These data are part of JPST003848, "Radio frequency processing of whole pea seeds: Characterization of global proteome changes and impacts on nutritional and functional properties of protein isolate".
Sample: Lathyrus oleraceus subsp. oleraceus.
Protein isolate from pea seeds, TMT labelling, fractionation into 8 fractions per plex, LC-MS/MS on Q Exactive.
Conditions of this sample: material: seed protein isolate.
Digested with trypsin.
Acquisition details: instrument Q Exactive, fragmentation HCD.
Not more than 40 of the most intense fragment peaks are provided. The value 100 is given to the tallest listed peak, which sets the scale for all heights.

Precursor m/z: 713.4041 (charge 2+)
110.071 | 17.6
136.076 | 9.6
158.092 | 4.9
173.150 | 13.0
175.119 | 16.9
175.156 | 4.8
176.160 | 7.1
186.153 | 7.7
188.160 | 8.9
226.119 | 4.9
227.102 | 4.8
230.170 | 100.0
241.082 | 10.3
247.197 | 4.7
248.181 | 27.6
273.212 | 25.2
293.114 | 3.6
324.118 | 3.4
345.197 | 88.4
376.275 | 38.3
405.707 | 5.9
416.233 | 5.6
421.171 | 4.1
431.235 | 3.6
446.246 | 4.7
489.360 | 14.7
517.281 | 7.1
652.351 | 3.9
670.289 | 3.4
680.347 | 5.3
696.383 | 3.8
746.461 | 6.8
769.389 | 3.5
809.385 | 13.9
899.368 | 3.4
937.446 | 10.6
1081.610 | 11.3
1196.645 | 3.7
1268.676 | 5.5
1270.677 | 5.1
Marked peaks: 376.275 is y1; 489.360 is y2; 746.461 is y4; 1081.610 is y7; 345.197 is b1; 416.233 is b2; 517.281 is b3; 680.347 is b4; 809.385 is b5; 937.446 is b6; 652.351 is a4; 293.114 is internal YE; 421.171 is internal YEQ; 136.076 is Y immonium; 230.170 is whole tag
Call: (tmt)-N(deam)ATYEQIK(tmt) - 99%
Modifications: a TMT 6/10/11-plex tag on the N-terminus, deamidation on N1 and a TMT 6/10/11-plex tag on K8
Precursor error: +1.4 ppm
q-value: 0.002
Residues whose order the peaks leave open: none